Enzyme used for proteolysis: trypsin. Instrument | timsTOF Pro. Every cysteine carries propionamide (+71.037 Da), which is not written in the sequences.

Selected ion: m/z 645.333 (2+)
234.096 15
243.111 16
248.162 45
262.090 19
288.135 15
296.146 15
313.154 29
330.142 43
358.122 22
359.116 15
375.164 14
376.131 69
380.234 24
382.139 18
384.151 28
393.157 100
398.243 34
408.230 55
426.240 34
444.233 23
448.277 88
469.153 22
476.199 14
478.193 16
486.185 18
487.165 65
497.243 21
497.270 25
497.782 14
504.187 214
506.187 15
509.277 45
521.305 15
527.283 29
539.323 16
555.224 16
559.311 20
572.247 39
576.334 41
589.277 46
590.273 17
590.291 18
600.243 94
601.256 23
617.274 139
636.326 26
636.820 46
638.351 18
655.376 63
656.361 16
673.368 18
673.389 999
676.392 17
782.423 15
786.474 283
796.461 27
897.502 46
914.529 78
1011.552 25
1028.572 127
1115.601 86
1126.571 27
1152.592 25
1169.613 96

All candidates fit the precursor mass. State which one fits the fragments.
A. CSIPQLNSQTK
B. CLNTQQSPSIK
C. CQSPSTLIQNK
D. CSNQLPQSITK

Choose D, CSNQLPQSITK. The matched b and y ions number 5 for A, 2 for B, 1 for C and 12 for D.

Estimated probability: 99%
Identified fragments: 248.162 = y2 | 448.277 = y4 | 576.334 = y5 | 673.389 = y6 | 786.474 = y7 | 914.529 = y8 | 1028.572 = y9 | 1115.601 = y10 | 262.090 = b2 | 376.131 = b3 | 504.187 = b4 | 617.274 = b5 | 559.311 = y5-NH3 | 655.376 = y6-H2O | 656.361 = y6-NH3 | 897.502 = y8-NH3 | 1011.552 = y9-NH3 | 358.122 = b3-H2O | 486.185 = b4-H2O | 487.165 = b4-NH3 | 600.243 = b5-NH3 | 589.277 = a5 | 636.326 = p-H2O^2 | 636.820 = p-NH3^2 | 243.111 = internal-NQ | 313.154 = internal-PQS | 330.142 = internal-SNQ | 527.283 = internal-PQSIT